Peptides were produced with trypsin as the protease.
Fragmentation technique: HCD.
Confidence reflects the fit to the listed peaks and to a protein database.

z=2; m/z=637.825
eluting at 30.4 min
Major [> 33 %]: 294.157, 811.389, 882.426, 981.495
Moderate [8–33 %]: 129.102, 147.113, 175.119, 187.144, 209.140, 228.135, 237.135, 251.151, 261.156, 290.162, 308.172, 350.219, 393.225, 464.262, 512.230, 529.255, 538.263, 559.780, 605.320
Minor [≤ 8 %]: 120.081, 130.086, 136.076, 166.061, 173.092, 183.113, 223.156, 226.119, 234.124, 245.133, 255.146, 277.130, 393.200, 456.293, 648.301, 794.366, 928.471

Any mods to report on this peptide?
Yes, it carries carbamylation on the N-terminus and carbamidomethylation on C9.

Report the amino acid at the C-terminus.
It is arginine (R).

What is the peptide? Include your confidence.
[Carbamyl]-IHVAPANPC[Carbamidomethyl]PR
Match probability: 99%
Lower-ranked matches: none found

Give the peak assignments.
a(1) (129.102) | y(1) (175.119) | internal-HV-28 (209.140) | internal-HV (237.135) | y(2)-17 (255.146) | b(2) (294.157) | internal-HVA (308.172) | b(3) (393.225) | b(4) (464.262) | y(4)-17 (512.230) | y(4) (529.255) | y(10)(2+) (559.780) | y(7)-17 (794.366) | y(7) (811.389) | y(8) (882.426) | y(9) (981.495)

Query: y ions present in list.
y1, y4, y7, y8, y9 and y10.

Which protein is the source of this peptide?
Rho GTPase-activating protein 30 (ARHGAP30, Q7Z6I6), residues 957 to 967.